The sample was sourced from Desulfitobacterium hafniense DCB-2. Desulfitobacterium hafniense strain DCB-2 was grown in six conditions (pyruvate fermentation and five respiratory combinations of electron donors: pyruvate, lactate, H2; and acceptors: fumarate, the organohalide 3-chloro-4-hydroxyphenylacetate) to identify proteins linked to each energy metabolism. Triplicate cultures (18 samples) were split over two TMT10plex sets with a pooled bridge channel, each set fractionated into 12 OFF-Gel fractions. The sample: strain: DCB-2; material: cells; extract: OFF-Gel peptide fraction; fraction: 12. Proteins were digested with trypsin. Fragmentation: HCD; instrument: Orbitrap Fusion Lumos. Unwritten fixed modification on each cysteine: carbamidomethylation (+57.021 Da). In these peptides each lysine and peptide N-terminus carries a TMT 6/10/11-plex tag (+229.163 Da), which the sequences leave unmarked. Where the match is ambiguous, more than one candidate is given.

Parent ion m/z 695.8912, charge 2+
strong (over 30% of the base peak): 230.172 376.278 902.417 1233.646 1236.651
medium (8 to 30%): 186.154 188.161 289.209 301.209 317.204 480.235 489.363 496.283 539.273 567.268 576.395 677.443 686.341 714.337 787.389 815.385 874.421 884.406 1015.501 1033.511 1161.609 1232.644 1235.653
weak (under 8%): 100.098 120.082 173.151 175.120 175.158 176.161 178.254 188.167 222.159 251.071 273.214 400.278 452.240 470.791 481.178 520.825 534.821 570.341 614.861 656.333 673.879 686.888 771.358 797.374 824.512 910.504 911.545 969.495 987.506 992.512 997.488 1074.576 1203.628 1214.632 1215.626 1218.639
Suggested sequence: SM(diox)SFTSIK
Conf.: highly likely
Could also be: none
Modifications: dioxidation on M2 | Chemical formula: C55[13C]8H105N11[15N]2O19S | Backbone bonds with an ion: 7 of 7 | Protein: Putative cell wall binding repeat 2-containing protein (Dhaf_4483, B8FWI6) | Protein positions: 873-880 | Order not fixed by the main ion series: none
Assignments: 230.172 [cleaved tag] | 376.278 [y1] | 902.417 [b6] | 686.341 [a4] | 815.385 [b5] | 714.337 [b4] | 567.268 [b3] | 884.406 [b6-H2O] | 539.273 [a3] | 576.395 [y3] | 317.204 [b1] | 480.235 [b2] | 1015.501 [b7] | 677.443 [y4] | 787.389 [a5] | 489.363 [y2] | 874.421 [a6] | 289.209 [a1] | 797.374 [b5-H2O] | 997.488 [b7-H2O] | 1074.576 [y7] | 987.506 [a7] | 824.512 [y5] | 911.545 [y6] | 452.240 [a2] | 120.082 [imm. F] | 251.071 [int. M(diox)S] | 686.888 [prec-H2O^2]